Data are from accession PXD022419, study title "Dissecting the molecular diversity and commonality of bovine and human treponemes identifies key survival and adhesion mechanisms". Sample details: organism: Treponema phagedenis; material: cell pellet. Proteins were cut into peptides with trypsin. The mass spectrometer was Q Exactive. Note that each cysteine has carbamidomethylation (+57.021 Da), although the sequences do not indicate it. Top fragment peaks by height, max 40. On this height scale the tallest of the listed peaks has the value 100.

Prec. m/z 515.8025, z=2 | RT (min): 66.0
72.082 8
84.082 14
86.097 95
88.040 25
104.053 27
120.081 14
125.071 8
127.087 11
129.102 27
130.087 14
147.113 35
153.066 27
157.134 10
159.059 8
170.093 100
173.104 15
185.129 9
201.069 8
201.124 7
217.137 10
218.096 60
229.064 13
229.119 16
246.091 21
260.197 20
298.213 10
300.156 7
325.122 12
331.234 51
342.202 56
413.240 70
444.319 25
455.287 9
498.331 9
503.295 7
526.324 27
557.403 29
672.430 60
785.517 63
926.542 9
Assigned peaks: 86.097 is Imm-L/I | 413.240 is DLIA internal | 785.517 is y7 | 672.430 is y6 | 218.096 is a2 | 342.202 is LDL internal | 331.234 is y3 | 147.113 is y1 | 557.403 is y5 | 104.053 is Imm-M | 129.102 is y1-H2O | 88.040 is Imm-D | 444.319 is y4 | 246.091 is b2 | 260.197 is y2 | 229.119 is LD internal | 84.082 is Imm-K-NH3 | 130.087 is y1-NH3 | 229.064 is b2-NH3 | 298.213 is LIA internal | 157.134 is IA-CO internal | 455.287 is LDLI internal | 185.129 is IA internal | 201.124 is LD-CO internal
Putative peptide: NMLDLIAIK
Assignment confidence: confident
Other candidates: n/a
Formula: C46H83N11O13S | Precursor mass error: +1.2 ppm | Matched intensity: 73% | Residues the ladder does not order: N1-M2